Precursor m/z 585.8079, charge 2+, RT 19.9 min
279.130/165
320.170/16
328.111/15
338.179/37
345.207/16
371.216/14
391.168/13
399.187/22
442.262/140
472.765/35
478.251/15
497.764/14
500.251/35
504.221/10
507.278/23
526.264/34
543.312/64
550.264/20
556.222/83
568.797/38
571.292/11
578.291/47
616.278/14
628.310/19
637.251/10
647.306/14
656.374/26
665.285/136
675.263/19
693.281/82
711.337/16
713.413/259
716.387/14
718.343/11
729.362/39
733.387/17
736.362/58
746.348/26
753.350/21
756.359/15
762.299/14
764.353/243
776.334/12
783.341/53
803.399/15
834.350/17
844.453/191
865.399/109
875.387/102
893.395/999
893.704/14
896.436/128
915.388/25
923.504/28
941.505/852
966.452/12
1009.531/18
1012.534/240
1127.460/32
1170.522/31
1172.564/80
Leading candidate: SAAPMGLTPPTK
Estimated confidence: 0.99
Elemental formula: C51H87N13O16S | Calculated mass: 1169.6114 Da | Bonds covered: 7 of 11 | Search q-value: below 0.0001 | Protein match: Peptide hydrolase (PDIGIT_LOCUS10627, A0A9W4UK89) | Protein positions: 139-150 | Taxon: Periconia digitata | Observed mass: 1169.601 Da
Interpreted peaks: 345.207: y3; 442.262: y4; 497.764: y10-H2O(2+); 500.251: internal PMGLT; 543.312: y5; 628.310: b7; 711.337: b8-H2O; 713.413: y7; 729.362: b8; 844.453: y8; 923.504: y9-H2O; 941.505: y9; 1012.534: y10

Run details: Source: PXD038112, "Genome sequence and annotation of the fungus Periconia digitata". Organism(s): Periconia digitata. The protein sample was treated with trypsin for digestion. The mass spectrometer was timsTOF Pro.